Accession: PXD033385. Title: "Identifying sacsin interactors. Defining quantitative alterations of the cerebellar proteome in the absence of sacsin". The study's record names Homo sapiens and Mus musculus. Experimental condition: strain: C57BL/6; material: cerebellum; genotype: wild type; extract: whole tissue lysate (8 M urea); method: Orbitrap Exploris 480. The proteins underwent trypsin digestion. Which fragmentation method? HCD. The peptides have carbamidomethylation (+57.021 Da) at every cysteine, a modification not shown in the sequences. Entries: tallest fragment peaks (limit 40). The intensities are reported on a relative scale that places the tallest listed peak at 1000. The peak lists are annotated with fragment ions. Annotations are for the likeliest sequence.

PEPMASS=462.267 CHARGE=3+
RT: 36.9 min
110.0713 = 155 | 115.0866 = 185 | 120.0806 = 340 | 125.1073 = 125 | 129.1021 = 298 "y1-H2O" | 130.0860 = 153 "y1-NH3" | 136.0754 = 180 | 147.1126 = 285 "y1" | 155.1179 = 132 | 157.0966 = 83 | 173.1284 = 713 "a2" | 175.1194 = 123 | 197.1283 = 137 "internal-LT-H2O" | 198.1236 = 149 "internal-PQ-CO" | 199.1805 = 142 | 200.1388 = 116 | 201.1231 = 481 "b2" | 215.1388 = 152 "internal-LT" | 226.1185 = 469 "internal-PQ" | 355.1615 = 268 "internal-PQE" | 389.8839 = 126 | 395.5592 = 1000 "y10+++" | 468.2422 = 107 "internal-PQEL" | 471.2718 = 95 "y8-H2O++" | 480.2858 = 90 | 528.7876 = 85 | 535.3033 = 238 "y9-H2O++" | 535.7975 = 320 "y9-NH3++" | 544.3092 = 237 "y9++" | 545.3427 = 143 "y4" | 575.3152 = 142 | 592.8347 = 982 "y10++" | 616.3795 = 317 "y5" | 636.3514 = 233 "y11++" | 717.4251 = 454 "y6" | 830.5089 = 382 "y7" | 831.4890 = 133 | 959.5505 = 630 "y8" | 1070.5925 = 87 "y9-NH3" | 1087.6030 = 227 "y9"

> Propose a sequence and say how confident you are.
LSPQELTALREK (very likely, 90%)